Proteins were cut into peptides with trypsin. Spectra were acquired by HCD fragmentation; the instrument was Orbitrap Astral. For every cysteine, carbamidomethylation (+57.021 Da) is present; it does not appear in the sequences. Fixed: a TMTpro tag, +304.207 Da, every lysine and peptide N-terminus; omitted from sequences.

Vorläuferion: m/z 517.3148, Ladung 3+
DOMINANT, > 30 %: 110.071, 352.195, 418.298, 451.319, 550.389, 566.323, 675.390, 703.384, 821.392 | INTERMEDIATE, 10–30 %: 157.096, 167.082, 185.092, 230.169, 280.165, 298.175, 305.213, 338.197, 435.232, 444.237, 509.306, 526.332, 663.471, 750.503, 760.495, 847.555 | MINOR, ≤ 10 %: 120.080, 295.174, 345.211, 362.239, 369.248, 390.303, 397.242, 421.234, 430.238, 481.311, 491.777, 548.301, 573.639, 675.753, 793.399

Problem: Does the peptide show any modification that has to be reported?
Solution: No.

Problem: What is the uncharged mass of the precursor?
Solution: The m/z less the proton mass (1.00728), all multiplied by 3, is 1548.923 Da.

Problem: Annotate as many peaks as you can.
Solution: 451.319 is y1+ +K, 550.389 is y2+ +V, 663.471 is y3+ +L, 750.503 is y4+ +S, 847.555 is y5+ +P, 362.239 is b1+ +G, 509.306 is b2+ +F, 566.323 is b3+ +G, 703.384 is b4+ +H, 352.195 is b4++, 444.237 is b6++ +PS, 435.232 is b6-H2O++, 491.777 is b7-H2O++, 481.311 is a2+, 675.390 is a4+, 157.096 is internal-PS-CO, 167.082 is internal-PS-H2O, 185.092 is internal-PS, 280.165 is internal-PSL-H2O, 298.175 is internal-PSL, 397.242 is internal-PSLV, 110.071 is imm(H), 120.080 is imm(F), 305.213 is cleaved tag

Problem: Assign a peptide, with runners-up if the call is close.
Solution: GFGHPSLVK, 99%